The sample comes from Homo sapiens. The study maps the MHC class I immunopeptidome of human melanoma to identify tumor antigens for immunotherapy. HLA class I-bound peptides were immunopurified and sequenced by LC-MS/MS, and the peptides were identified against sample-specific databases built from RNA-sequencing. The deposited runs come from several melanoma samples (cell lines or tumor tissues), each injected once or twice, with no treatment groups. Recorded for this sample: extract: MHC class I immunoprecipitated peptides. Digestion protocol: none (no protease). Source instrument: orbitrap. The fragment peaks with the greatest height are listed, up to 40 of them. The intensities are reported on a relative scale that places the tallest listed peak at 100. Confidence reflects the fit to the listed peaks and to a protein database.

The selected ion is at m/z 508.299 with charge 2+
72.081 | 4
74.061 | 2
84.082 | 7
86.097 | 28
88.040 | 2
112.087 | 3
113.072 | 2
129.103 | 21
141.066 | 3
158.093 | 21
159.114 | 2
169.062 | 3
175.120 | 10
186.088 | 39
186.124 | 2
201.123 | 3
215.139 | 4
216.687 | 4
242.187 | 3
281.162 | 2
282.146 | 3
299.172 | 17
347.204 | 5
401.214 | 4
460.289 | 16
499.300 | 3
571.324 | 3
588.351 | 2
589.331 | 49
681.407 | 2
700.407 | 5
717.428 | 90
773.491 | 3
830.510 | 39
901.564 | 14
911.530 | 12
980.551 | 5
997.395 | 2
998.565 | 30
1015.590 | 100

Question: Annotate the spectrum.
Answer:
175.12 → y1 +R
347.20 → y3 +TA
460.29 → y4 +I
589.33 → y5 +E
717.43 → y6 +K
830.51 → y7 +I
186.09 → b2 +NA
299.17 → b3 +I
571.32 → y5-18
700.41 → y6-17
169.06 → b2-17
281.16 → b3-18
282.15 → b3-17
158.09 → a2
1015.59 → prec
215.14 → int(IT)
242.19 → int(IK)
74.06 → imm(T)
84.08 → imm(K-17)
86.10 → imm(L/I)
112.09 → imm(R-17)

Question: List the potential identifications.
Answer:
  NAIKEITAR (prob. 99%)

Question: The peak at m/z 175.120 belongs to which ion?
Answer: For m/z 175.120, the assignment is y1: the last residue (R), charge 1+.

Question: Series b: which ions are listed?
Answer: b2 and b3.